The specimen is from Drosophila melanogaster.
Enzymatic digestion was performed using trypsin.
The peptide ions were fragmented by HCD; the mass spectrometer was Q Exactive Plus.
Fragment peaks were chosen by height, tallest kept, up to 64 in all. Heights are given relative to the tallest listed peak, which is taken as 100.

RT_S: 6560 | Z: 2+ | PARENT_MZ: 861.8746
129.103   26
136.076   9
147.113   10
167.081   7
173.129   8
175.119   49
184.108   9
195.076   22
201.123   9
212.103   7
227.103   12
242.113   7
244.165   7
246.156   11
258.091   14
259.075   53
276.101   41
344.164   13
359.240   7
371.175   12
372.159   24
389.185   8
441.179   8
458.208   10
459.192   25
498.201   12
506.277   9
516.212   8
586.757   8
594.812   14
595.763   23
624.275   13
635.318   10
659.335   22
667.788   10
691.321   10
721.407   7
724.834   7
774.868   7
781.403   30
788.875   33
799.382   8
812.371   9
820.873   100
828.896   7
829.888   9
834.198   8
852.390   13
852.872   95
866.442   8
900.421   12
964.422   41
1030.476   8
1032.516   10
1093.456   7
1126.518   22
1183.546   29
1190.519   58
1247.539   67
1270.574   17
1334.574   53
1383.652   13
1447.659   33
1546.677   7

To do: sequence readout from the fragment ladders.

The precursor's neutral mass is 1721.735 Da, given m/z 861.8746 and charge 2+.

y ions: C-terminus first, starting mass water plus a proton (19.018):
y1 175.119: +156.101 = R
y2 246.156: +71.037 = A
y3 359.240: +113.084 = L/I
y4 506.277: +147.037 = M(+15.99)
y5 635.318: +129.041 = E
y7 964.422: +329.104 = possibly C(+125.05) + T (order not shown)
y8 1093.456: +129.034 = E
y9 1190.519: +97.063 = P
y10 1247.539: +57.020 = G
y11 1334.574: +87.035 = S
y12 1447.659: +113.085 = L/I
Subtract the last y ion from the whole peptide (MH+): 275.08 = possibly M(+15.99) + Q (order not shown)

With a proton (1.007) as the starting point, the b ladder from the N-terminus reads:
b2 276.101: +275.094 = possibly M(+15.99) + Q (order not shown)
b3 389.185: +113.084 = L/I

Putting the steps together: {275.094}LSGPE{329.104}EM(+15.99)LAR. This is not a full sequence. I and L are not distinguished.

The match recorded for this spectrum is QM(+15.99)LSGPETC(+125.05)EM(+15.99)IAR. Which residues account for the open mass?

The gap of 275.094 is QM(+15.99), calculated 275.094.
The gap of 329.104 is TC(+125.05), calculated 329.105.
Peptide mass: 1721.742 Da (calculated).

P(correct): 0.99
Peak labels: y1 (175.119); y2 (246.156); y3 (359.240); y4 (506.277); y5 (635.318); y7 (964.422); y8 (1093.456); y9 (1190.519); y9²⁺ (595.763); y10 (1247.539); y10²⁺ (624.275); y11 (1334.574); y11²⁺ (667.788); y12 (1447.659); b2 (276.101); b3 (389.185); y6-CH4SO (799.382); y7-CH4SO (900.421); y9-CH4SO (1126.518); y9-H2O²⁺ (586.757); y10-CH4SO (1183.546); y11-CH4SO (1270.574); y12-CH4SO (1383.652); b2-CH4SO (212.103); b2-H2O (258.091); b2-NH3 (259.075); b3-H2O (371.175); b3-NH3 (372.159); b4-H2O (458.208); b4-NH3 (459.192); b5-NH3 (516.212); parent-H2O²⁺ (852.872); internal LS-CO (173.129); internal LS (201.123); internal PE (227.103); internal SGP (242.113)